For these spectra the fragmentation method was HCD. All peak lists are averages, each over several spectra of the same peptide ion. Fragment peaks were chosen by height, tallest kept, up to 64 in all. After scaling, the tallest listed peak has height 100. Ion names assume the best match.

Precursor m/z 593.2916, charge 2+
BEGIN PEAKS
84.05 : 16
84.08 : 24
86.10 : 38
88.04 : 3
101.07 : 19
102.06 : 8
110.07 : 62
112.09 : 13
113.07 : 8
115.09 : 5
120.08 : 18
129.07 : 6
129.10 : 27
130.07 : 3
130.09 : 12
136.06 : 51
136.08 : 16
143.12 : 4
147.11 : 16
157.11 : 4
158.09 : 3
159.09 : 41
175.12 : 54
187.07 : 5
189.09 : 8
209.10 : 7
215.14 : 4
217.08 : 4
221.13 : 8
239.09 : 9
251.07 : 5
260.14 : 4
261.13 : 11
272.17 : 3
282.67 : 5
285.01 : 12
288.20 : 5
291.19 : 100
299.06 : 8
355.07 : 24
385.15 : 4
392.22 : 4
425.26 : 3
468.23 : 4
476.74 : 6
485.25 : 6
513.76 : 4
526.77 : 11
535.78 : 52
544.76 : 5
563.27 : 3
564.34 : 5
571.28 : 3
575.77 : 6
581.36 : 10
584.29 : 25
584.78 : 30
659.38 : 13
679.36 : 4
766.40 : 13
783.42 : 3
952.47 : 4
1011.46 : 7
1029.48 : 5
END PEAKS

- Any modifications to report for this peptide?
  Nope.

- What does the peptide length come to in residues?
  Residue count: 9.

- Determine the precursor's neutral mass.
  The m/z less the proton mass (1.00728), all multiplied by 2, is 1184.569 Da.

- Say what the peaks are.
  y1 +R 175.12 | y4 +HIR 581.36 | y4 2+ 291.19 | y6 +SD 783.42 | y6 2+ 392.22 | y7 2+ +W 485.25 | y8 2+ +T 535.78 | b2 +DT 217.08 | b8 1011.46 | y1-H2O 157.11 | y1-NH3 158.09 | y4-NH3 564.34 | y4-NH3 2+ 282.67 | y5-NH3 679.36 | y6-NH3 766.40 | y7-NH3 952.47 | y7-NH3 2+ 476.74 | y8-H2O 2+ 526.77 | b3-H2O 385.15 | a1 88.04 | a2 189.09 | parent-H2O 2+ 584.29 | parent-NH3 2+ 584.78 | imm L/I 86.10 | imm H 110.07 | imm R-NH3 112.09 | imm W 159.09

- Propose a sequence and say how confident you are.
  - DTWSDHIRR (prob. 0.99)